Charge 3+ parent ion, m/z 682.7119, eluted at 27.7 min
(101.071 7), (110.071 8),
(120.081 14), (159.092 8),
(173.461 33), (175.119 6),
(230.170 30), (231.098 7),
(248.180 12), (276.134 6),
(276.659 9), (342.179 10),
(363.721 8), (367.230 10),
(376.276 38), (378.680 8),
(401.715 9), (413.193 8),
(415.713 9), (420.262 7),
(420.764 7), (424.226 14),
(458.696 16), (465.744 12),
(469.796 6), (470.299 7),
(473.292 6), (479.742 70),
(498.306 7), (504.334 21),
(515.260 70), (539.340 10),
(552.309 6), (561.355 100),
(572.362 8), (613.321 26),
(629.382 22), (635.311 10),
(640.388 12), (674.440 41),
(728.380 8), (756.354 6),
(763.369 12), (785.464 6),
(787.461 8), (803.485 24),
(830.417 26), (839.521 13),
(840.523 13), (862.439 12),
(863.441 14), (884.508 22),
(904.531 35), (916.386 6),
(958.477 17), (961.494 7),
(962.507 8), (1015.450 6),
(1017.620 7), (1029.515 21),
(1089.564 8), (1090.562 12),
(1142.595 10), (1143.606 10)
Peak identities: 376.276 is y1 +K[TMT6plex], 504.334 is y2 +Q, 561.355 is y3 +G, 674.440 is y4 +I, 803.485 is y5 +E, 904.531 is y6 +T, 1017.620 is y7 +L, 367.230 is b1 +[TMT6plex]-H, 552.309 is b3 +QG, 276.659 is b3^2, 342.179 is b4^2 +M, 830.417 is b5 +F, 415.713 is b5^2, 958.477 is b6 +Q, 479.742 is b6^2, 1029.515 is b7 +A, 515.260 is b7^2, 1142.595 is b8 +L, 613.321 is b9-H2O^2, 231.098 is TE internal, 276.134 is FQ internal, 101.071 is imm. Q, 110.071 is imm. H, 120.081 is imm. F, 230.170 is intact tag, 1143.606 is b8 iso1
Proposed sequence: [TMT6plex]-HQGMFQALTEIGQK[TMT6plex] (0.99)
Mods: a TMT 6/10/11-plex tag on the N-terminus and a TMT 6/10/11-plex tag on K14 | Chemical formula: C85[13C]8H150N22[15N]2O25S | Intensity explained: 61% | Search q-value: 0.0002 | Source protein: Solute carrier family 25 member 35 (SLC25A35, Q3KQZ1) | Position in protein: 146-159 | Neutral mass: 2045.114 Da | Stretches of unproven order: Q2-G3

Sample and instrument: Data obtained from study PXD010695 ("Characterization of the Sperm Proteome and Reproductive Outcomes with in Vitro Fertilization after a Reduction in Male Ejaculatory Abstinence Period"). Source species: Homo sapiens. Digestion of the proteins employed trypsin. Recorded with HCD fragmentation (instrument: Orbitrap Fusion).